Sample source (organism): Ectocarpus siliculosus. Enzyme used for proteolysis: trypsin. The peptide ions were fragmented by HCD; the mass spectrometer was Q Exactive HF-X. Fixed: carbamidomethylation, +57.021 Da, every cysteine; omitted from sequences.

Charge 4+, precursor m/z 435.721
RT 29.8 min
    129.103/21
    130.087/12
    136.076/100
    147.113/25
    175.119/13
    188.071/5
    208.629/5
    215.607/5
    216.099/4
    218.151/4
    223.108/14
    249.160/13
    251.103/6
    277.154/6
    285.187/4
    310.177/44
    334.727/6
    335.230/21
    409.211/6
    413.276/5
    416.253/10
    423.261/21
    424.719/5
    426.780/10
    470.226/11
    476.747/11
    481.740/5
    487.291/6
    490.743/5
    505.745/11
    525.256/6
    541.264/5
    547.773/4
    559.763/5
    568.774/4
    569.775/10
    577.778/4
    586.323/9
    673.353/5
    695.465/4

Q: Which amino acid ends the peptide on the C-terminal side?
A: K, that is, lysine.

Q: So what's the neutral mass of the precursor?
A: A neutral mass of 1738.855 Da follows from (m/z − 1.00728) × 4.

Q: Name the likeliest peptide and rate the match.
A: TNKRTESYSSYIYK
Posterior probability: 0.99

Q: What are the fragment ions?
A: [(147.113, "y1"), (310.177, "y2"), (423.261, "y3"), (586.323, "y4"), (673.353, "y5"), (505.745, "y8++"), (216.099, "b2"), (409.211, "b7++"), (490.743, "b8++"), (577.778, "b10++"), (129.103, "y1-H2O"), (130.087, "y1-NH3"), (481.740, "b8-H2O++"), (525.256, "b9-H2O++"), (568.774, "b10-H2O++"), (223.108, "internal-SY-CO"), (249.160, "internal-YI-CO"), (251.103, "internal-SY"), (277.154, "internal-YI"), (136.076, "imm(Y)")]

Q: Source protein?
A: Histone H2B (Esi_0037_0094, D7FWI8), residues 22 to 35.

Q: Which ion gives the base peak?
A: m/z 136.076 is due to imm(Y), that is, the immonium ion of tyrosine.